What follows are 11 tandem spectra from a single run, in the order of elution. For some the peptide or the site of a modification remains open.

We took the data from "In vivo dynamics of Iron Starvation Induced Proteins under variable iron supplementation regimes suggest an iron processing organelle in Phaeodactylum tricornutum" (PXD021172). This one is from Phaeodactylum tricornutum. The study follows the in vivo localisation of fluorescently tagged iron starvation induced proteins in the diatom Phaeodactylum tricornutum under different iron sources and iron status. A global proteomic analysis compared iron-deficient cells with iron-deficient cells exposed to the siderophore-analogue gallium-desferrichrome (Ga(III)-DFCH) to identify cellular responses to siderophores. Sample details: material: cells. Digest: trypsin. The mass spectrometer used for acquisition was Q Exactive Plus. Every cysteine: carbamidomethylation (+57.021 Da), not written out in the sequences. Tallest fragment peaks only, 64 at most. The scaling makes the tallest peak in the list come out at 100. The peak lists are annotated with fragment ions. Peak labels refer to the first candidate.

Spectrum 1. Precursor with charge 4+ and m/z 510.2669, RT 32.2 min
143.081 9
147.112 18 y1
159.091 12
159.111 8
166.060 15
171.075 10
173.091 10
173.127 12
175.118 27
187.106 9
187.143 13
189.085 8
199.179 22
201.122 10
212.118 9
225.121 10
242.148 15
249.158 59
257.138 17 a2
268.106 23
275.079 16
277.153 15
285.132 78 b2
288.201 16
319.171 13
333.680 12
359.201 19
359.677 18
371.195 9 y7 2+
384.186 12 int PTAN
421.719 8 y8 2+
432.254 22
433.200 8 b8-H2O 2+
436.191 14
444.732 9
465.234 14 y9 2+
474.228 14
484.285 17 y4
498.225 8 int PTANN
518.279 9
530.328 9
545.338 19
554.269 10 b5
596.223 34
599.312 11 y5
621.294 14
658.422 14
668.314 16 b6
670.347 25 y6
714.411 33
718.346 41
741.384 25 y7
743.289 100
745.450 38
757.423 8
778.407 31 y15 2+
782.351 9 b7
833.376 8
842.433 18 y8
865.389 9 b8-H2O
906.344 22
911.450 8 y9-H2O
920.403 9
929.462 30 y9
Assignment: FHPTANNTLLSTAADHTVK [secure]
Mass error: +5.2 ppm; Matched intensity: 32%; Species: Phaeodactylum tricornutum; Stretches of unproven order: F1-H2, P3-T4, T8-L10, H16-V18

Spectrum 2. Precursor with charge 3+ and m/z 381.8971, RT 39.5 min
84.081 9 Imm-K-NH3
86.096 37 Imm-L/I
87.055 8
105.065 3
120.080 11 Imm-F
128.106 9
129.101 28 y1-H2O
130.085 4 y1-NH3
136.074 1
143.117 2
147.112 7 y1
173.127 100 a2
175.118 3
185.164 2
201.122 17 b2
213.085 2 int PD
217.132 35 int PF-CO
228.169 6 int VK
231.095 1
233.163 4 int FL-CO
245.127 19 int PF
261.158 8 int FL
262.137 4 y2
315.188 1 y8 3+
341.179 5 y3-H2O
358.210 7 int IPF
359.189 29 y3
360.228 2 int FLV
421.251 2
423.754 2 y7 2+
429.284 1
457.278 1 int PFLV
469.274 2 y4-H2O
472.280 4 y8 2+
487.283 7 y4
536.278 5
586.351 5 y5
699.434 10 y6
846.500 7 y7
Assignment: SIPFLVKPDK [secure]
Mass error: -0.4 ppm; Matched intensity: 91%; Species: Phaeodactylum tricornutum; Stretches of unproven order: S1-I2

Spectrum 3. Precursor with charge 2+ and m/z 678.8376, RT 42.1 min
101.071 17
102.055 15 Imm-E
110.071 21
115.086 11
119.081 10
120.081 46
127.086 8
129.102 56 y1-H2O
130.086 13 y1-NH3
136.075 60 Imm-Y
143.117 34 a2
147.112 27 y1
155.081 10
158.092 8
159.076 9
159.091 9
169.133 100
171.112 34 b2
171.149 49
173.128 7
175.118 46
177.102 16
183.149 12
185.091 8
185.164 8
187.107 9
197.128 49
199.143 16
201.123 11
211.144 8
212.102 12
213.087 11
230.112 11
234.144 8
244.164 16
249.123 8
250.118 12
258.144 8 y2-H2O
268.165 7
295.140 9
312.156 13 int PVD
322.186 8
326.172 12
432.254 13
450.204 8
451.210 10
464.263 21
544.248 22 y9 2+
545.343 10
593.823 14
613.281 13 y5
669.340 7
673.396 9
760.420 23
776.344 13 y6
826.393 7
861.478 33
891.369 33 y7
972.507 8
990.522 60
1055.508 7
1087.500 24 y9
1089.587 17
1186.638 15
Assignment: IGVPVDYSYSEK [secure]
Mass error: -0.2 ppm; Matched intensity: 30%; Species: Phaeodactylum tricornutum; Stretches of unproven order: I1-G2, P4-V5, S8-E11

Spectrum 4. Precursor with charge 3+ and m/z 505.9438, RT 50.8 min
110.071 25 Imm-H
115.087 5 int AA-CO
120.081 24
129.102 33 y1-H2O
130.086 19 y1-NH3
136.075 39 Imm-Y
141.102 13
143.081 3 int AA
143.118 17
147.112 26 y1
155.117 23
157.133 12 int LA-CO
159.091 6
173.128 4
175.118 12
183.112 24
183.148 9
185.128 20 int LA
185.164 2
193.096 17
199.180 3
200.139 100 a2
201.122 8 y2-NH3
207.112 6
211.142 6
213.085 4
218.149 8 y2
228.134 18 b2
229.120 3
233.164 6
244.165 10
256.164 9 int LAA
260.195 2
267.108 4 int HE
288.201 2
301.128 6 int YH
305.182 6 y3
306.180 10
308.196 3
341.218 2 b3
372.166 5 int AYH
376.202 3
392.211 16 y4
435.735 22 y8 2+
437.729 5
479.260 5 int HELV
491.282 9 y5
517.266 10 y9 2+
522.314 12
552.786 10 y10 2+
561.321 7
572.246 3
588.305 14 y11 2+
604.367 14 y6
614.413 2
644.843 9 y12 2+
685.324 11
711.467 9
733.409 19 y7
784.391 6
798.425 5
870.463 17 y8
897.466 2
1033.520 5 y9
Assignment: NILAAYHELVSSAK [secure]
Mass error: +0.2 ppm; Matched intensity: 65%; Species: Phaeodactylum tricornutum; Stretches of unproven order: N1-I2

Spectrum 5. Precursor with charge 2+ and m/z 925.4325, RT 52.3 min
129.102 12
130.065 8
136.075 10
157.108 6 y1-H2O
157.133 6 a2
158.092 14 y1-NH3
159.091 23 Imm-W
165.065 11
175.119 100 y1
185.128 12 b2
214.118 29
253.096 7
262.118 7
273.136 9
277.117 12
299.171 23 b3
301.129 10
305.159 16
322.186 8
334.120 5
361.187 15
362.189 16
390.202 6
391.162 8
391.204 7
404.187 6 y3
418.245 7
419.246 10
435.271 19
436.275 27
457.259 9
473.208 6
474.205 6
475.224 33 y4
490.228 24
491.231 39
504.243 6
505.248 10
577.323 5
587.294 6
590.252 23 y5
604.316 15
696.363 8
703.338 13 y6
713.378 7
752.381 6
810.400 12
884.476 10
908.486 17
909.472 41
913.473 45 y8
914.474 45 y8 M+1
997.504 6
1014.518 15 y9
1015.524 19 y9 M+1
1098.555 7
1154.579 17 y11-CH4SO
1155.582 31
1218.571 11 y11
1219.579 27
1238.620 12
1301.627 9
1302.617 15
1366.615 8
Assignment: IANWM[+15.9949]GM[+15.9949]TPLLDANDR [secure]
Mass error: +0.3 ppm; Matched intensity: 41%; Species: Phaeodactylum tricornutum; Stretches of unproven order: I1-A2, W4-M5, G6-M7, P9-L10, N14-D15

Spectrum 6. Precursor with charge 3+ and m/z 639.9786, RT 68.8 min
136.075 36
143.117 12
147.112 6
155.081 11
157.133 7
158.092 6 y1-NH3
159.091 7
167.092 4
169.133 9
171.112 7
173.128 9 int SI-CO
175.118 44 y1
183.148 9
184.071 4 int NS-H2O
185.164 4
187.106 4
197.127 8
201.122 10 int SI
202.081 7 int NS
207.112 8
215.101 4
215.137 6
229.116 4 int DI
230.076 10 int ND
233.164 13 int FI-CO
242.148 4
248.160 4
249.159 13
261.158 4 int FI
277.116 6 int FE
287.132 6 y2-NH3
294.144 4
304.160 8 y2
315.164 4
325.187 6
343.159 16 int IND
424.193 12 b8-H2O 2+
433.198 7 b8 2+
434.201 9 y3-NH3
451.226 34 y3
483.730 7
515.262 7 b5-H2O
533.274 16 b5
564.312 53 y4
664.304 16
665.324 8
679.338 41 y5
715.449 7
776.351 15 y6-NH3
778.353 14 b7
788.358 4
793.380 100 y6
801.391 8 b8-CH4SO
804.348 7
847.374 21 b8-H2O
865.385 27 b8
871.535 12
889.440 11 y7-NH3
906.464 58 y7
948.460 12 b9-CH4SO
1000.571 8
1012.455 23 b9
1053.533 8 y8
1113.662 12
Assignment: KGM[+15.9949]SIMNSFINDIFER [secure]
Mass error: +0.8 ppm; Matched intensity: 71%; Species: Phaeodactylum tricornutum; Stretches of unproven order: K1-I5, M6-N7

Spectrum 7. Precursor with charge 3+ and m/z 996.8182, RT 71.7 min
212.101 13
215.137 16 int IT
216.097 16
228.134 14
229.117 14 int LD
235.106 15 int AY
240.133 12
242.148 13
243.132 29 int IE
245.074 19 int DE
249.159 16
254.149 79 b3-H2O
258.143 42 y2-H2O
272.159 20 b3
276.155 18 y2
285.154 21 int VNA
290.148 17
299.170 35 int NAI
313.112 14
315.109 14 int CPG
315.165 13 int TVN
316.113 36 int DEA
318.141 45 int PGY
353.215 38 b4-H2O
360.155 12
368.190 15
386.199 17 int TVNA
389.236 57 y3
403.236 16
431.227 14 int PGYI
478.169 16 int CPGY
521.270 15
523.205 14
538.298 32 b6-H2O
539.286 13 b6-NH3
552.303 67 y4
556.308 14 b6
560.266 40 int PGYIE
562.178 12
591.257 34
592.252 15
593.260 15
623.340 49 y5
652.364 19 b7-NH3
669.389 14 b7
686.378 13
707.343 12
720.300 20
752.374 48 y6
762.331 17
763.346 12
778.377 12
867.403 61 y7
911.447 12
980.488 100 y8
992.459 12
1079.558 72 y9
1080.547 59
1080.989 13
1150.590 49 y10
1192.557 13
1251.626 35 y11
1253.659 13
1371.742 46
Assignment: GITVNAICPGYIESDM[+15.9949]TAVLDEAYLEK [probable]
Mass error: +6.1 ppm; Matched intensity: 69%; Species: Phaeodactylum tricornutum; Stretches of unproven order: G1-T3, V4-A6, C8-M16, E26-K27

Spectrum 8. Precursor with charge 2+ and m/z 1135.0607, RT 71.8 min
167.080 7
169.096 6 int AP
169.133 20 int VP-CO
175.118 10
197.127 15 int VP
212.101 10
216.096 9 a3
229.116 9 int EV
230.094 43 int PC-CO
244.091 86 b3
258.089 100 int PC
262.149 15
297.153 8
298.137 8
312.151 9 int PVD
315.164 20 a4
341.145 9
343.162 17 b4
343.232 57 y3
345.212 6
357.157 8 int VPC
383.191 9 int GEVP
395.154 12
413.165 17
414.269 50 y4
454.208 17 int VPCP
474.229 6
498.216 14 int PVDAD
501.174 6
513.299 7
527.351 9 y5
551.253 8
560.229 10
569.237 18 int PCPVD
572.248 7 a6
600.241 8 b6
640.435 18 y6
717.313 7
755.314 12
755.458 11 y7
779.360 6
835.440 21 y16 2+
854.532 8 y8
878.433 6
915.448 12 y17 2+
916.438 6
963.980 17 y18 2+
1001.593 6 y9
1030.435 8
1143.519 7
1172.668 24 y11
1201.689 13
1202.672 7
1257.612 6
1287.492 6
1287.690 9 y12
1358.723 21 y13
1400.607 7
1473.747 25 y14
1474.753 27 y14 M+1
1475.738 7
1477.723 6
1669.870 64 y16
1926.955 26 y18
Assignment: GGEVPCPVDADGNFVDLIAPVK [secure]
Mass error: -1.2 ppm; Matched intensity: 77%; Species: Phaeodactylum tricornutum; Stretches of unproven order: G1-E3, P7-V8, G12-N13, P20-K22

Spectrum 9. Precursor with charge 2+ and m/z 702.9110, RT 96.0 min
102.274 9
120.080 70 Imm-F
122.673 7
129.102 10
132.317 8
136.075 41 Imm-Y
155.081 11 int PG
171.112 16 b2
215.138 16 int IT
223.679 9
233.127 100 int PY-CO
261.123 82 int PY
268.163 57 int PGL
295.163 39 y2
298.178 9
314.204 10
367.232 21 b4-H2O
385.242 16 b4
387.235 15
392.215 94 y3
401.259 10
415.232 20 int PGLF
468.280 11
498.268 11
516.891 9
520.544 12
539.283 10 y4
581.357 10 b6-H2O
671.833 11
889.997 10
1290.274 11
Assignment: VAITLTPGLFPYI [probable]
Mass error: +0.7 ppm; Matched intensity: 79%; Species: Phaeodactylum tricornutum; Stretches of unproven order: V1-A2, I3-T4, L5-L9, Y12-I13

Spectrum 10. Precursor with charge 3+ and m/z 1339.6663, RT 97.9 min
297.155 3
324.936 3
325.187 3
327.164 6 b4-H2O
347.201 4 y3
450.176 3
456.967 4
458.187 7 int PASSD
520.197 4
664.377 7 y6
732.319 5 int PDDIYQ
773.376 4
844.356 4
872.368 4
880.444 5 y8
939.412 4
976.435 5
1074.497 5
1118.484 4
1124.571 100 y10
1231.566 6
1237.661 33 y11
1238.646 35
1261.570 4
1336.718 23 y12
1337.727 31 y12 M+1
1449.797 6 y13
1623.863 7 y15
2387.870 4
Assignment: VASSIPDDIYQGTVEIPASSDTFSSIVLPFSEFGLTAR [uncertain]

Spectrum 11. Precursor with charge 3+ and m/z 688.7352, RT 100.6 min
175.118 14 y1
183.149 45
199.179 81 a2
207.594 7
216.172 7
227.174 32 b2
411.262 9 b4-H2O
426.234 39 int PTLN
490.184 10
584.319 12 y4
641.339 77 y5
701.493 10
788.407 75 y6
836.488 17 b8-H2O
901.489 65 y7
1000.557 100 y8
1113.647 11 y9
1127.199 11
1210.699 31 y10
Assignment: LITTPTLNPIVIFGYVFR [secure]
Mass error: +0.9 ppm; Matched intensity: 86%; Species: Phaeodactylum tricornutum; Stretches of unproven order: T3-N8, Y15-F17